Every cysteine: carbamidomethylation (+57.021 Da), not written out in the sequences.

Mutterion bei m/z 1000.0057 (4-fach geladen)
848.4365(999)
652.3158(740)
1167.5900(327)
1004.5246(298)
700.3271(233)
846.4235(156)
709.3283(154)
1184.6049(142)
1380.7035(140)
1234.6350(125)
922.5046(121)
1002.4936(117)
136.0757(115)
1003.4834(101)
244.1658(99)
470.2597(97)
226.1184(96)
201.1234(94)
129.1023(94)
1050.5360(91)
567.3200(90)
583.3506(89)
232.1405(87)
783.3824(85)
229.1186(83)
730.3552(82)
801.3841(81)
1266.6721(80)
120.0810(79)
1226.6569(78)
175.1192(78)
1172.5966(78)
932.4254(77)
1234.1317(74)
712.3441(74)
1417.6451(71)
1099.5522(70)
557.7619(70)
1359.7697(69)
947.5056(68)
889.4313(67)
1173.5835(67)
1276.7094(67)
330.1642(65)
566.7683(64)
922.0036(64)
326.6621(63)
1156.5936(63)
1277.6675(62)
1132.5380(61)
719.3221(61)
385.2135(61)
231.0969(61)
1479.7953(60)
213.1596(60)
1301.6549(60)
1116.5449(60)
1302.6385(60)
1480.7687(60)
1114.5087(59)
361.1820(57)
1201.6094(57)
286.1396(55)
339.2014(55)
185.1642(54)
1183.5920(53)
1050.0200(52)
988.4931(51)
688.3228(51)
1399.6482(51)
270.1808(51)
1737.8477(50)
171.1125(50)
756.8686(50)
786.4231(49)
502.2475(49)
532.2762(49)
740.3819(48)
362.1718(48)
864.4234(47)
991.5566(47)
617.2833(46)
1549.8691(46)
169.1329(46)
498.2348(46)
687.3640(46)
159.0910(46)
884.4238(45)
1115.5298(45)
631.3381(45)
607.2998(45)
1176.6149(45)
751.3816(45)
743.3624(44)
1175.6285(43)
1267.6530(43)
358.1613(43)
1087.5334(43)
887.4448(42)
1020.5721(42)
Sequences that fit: {"W(+15.99)KGENVATTEVADIVGLVDFVEEVNVYGVPVPGHEGR": 0.70, "none of these": 0.30}
Measured neutral mass: 3995.994 Da
Ions assigned: 175.1192: y1, 232.1405: y2, 361.1820: y3, 498.2348: y4, 652.3158: y6, 326.6621: y6 2+, 751.3816: y7, 848.4365: y8, 947.5056: y9, 1004.5246: y10, 1167.5900: y11, 1266.6721: y12, 1380.7035: y13, 1479.7953: y14, 740.3819: y14 2+, 1737.8477: y16, 1050.0200: y19 2+, 1099.5522: y20 2+, 1184.6049: y22 2+, 1234.1317: y23 2+, 730.3552: b6, 801.3841: b7, 1003.4834: b9, 502.2475: b9 2+, 1132.5380: b10, 566.7683: b10 2+, 1302.6385: b12, 1417.6451: b13, 709.3283: b13 2+, 712.3441: b6-H2O, 783.3824: b7-H2O, 884.4238: b8-H2O, 1114.5087: b10-H2O, 557.7619: b10-H2O 2+, 607.2998: b11-H2O 2+, 1399.6482: b13-H2O, 700.3271: b13-H2O 2+, 756.8686: b14-H2O 2+, 171.1125: int(VA), 185.1642: int(IV-CO), 201.1234: int(EV-CO), 213.1596: int(IV), 229.1186: int(EV), 231.0969: int(TE), 270.1808: int(IVG), 286.1396: int(VAD), 330.1642: int(TEV), 358.1613: int(VEE), 362.1718: int(VDF), 120.0810: immonium F, 136.0757: immonium Y, 159.0910: immonium W, 1234.6350: y23 2+ isotope

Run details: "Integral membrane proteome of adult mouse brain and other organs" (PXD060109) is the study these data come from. In terms of species, the sample is from Mus musculus. Conditions of this sample: genotype: wild type; material: kidney; extract: integral membrane fraction (carbonate-extracted); time: adult. The digesting enzyme was trypsin.